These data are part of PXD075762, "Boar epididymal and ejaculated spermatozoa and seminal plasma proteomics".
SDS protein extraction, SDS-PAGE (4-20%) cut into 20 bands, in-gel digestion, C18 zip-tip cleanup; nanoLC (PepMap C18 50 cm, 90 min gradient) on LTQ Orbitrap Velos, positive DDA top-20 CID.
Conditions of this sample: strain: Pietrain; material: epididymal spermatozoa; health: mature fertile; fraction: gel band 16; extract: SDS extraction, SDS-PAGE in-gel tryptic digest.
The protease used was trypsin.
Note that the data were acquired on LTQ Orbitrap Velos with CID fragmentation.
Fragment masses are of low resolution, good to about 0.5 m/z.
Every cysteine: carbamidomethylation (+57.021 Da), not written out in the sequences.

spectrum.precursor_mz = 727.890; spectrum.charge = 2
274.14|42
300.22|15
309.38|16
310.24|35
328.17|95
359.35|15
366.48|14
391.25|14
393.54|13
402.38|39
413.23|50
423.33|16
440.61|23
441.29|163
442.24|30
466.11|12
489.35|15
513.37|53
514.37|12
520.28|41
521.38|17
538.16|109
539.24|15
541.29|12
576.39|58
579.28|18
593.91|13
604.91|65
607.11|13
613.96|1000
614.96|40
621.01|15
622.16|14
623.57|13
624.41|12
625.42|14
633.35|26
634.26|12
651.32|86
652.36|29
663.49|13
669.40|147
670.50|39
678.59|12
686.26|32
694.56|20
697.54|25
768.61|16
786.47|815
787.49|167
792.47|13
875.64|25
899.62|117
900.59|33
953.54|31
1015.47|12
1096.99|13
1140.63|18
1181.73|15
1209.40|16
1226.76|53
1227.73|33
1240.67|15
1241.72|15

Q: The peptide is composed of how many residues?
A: Number of residues: 14.

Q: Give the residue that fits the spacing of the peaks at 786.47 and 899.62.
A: The spacing comes out at 113.15. That corresponds to leucine or isoleucine (L/I), residue mass 113.08.

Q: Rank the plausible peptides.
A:
#1 EVPTEIPLSSKPSA [secure]

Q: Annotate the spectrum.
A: y(3) at 274.14, y(4) at 402.38, y(9)-H2O++ at 441.29, y(6) at 576.39, y(12)-H2O++ at 604.91, y(12)++ at 613.96, b(6)-H2O at 651.32, b(6) at 669.40, b(6) 13C at 670.50, y(8) at 786.47, y(8) 13C at 787.49, y(9) at 899.62, y(9) 13C at 900.59, y(12) at 1226.76, y(12) 13C at 1227.73

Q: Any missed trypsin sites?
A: It has none.

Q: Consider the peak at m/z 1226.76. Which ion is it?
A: Peak at m/z 1226.76, assigned y(12): the last 12 residues (PTEIPLSSKPSA), charge 1+.

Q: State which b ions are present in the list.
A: b6.